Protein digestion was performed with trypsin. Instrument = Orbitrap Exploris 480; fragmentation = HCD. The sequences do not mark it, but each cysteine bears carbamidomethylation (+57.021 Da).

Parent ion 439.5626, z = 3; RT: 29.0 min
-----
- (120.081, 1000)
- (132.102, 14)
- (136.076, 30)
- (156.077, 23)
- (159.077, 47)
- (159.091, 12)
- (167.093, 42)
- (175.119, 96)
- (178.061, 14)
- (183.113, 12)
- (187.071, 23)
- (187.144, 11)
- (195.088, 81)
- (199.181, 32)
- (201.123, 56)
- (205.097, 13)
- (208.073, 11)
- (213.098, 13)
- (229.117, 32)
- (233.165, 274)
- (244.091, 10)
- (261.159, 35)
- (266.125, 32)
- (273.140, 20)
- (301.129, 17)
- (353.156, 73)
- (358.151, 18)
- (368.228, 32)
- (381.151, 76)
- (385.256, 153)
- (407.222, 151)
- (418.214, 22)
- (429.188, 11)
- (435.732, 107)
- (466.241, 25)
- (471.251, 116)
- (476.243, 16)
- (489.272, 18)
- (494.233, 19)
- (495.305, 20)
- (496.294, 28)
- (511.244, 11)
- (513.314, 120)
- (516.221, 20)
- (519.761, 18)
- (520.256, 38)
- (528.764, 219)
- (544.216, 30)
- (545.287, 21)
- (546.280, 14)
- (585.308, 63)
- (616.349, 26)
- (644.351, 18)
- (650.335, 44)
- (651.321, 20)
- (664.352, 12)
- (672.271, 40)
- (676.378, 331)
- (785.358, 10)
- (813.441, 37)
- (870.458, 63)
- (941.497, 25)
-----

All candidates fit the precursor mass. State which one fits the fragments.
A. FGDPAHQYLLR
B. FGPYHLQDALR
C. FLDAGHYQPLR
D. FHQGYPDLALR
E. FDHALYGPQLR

C; FLDAGHYQPLR. Number of matched b and y ions: 3 for A, 3 for B, 13 for C, 2 for D and 3 for E.

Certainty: confident
Matched peaks:
  120.081 imm F
  676.378 y5
  233.165 a2
  528.764 y9++
  385.256 y3
  407.222 y6++
  513.314 y4
  471.251 y8++
  435.732 y7++
  175.119 y1
  195.088 internal-GH
  381.151 internal-DAGH
  870.458 y7
  585.308 y10++
  201.123 internal-LD-CO
  159.077 internal-DA-CO
  167.093 internal-GH-CO
  520.256 y9-NH3++
  813.441 y6
  261.159 b2
  266.125 internal-AGH
  229.117 internal-LD
  368.228 y3-NH3
  136.076 imm Y
  941.497 y8
  187.071 internal-DA
  495.305 y4-H2O
  519.761 y9-H2O++
  358.151 internal-GHY
  301.129 internal-HY
  429.188 internal-HYQ
  244.091 internal-DAG